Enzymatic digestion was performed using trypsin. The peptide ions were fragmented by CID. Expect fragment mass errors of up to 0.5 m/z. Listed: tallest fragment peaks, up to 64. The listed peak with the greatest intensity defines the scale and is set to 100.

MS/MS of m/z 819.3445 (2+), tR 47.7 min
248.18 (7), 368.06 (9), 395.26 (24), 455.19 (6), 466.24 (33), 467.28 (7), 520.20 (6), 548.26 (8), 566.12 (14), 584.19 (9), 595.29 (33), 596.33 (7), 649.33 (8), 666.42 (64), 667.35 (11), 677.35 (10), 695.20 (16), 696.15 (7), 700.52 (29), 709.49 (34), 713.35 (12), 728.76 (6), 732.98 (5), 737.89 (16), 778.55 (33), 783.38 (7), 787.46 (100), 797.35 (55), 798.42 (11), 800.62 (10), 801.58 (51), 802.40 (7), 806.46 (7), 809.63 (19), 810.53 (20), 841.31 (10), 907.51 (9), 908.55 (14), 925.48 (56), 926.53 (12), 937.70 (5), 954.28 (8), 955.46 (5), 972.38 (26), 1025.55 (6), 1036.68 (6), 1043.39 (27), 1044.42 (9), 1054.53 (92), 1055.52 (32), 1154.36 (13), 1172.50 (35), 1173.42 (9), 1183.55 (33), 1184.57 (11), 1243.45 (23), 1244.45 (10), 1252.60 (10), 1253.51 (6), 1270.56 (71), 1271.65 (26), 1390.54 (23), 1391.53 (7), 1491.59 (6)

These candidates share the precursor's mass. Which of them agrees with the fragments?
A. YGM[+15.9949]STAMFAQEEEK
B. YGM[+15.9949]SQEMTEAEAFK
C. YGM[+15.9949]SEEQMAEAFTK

The answer is YGM[+15.9949]SEEQMAEAFTK, option C. In terms of matched b and y ions, the counts are 8 for A, 9 for B and 23 for C.

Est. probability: 0.99
Fragment matches: 248.18 (y2), 368.06 (b3), 395.26 (y3), 455.19 (b4), 466.24 (y4), 467.28 (y4 iso1), 566.12 (b5-H2O), 584.19 (b5), 595.29 (y5), 596.33 (y5 iso1), 649.33 (y6-NH3), 666.42 (y6), 667.35 (y6 iso1), 695.20 (b6-H2O), 696.15 (b6-H2O iso1), 700.52 (y12-H2O++), 709.49 (y12++), 713.35 (b6), 728.76 (y13-H2O++), 737.89 (y13++), 797.35 (y7), 798.42 (y7 iso1), 810.53 (precursor-H2O++), 841.31 (b7), 907.51 (y8-H2O), 925.48 (y8), 926.53 (y8 iso1), 954.28 (b8-H2O), 972.38 (b8), 1043.39 (b9), 1044.42 (b9 iso1), 1054.53 (y9), 1055.52 (y9 iso1), 1154.36 (b10-H2O), 1172.50 (b10), 1173.42 (b10 iso1), 1183.55 (y10), 1184.57 (y10 iso1), 1243.45 (b11), 1244.45 (b11 iso1), 1252.60 (y11-H2O), 1270.56 (y11), 1271.65 (y11 iso1), 1390.54 (b12), 1391.53 (b12 iso1), 1491.59 (b13)